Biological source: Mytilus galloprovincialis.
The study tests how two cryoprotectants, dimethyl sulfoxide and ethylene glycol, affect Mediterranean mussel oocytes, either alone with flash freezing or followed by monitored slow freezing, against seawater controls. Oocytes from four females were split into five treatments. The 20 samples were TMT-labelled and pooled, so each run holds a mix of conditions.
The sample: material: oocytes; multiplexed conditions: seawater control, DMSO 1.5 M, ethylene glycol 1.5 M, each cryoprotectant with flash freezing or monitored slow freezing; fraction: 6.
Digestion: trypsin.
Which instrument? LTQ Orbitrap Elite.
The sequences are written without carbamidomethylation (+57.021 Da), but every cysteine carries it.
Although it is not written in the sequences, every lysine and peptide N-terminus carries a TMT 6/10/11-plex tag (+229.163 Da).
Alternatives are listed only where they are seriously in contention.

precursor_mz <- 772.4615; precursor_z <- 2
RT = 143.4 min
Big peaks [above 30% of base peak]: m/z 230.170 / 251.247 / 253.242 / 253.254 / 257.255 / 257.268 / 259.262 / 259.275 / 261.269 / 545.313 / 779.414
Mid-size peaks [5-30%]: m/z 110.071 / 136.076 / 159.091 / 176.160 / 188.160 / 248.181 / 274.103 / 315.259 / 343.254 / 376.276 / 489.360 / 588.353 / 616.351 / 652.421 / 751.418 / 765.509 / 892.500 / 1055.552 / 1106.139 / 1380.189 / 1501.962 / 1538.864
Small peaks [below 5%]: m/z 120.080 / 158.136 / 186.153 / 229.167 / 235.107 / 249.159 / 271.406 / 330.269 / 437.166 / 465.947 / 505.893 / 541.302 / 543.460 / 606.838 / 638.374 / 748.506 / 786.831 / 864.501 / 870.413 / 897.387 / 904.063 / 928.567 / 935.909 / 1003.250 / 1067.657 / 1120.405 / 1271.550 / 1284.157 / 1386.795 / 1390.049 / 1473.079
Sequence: ISDAYLYLK - 99%
Modifications: only the fixed ones
Formula: C68[13C]8H120N12[15N]2O19
Monoisotopic mass: 1542.9063 Da
Intensity explained: 36%
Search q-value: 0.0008
Species: Mytilus galloprovincialis
Order not shown by the fragments: S2-D3
Matched peaks: 376.28 (y1); 489.36 (y2); 652.42 (y3); 765.51 (y4); 928.57 (y5); 343.25 (b1); 545.31 (b3); 616.35 (b4); 779.41 (b5); 892.50 (b6); 1055.55 (b7); 315.26 (a1); 588.35 (a4); 751.42 (a5); 864.50 (a6); 274.10 (int. SDA); 437.17 (int. SDAY); 136.08 (Imm-Y); 230.17 (intact tag)